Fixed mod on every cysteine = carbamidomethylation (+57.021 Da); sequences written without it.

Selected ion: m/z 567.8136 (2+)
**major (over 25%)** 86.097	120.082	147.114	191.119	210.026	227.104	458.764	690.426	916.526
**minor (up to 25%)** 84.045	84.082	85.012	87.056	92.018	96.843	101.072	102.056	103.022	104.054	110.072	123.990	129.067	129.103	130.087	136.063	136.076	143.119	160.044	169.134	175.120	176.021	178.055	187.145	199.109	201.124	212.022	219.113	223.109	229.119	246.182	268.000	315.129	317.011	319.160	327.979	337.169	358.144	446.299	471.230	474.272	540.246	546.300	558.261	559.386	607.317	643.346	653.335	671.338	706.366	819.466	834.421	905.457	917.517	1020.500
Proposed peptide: FAPEMISLVK (50%); alternatively FAPEMISIVK (50%)
I/L variants: identical fragment masses.
Measured neutral mass: 1133.613 Da
Ions assigned for the first candidate: y8 2+ = 458.76, F immonium = 120.08, L/I immonium = 86.10, a2 = 191.12, y8 = 916.53, y6 = 690.43, internal PE = 227.10, y1 = 147.11, y7 = 819.47, b2 = 219.11, y1-H2O = 129.10, internal PE-CO = 199.11, K-NH3 immonium = 84.08, y1-NH3 = 130.09, internal PEM = 358.14, internal PEMIS = 558.26, M immonium = 104.05, y5 = 559.39, y4 = 446.30, internal PEMI = 471.23, internal IS = 201.12, y2 = 246.18, E immonium = 102.06, E-H2O immonium = 84.05

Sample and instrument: Cleavage enzyme: trypsin. Spectrometer: Q Exactive.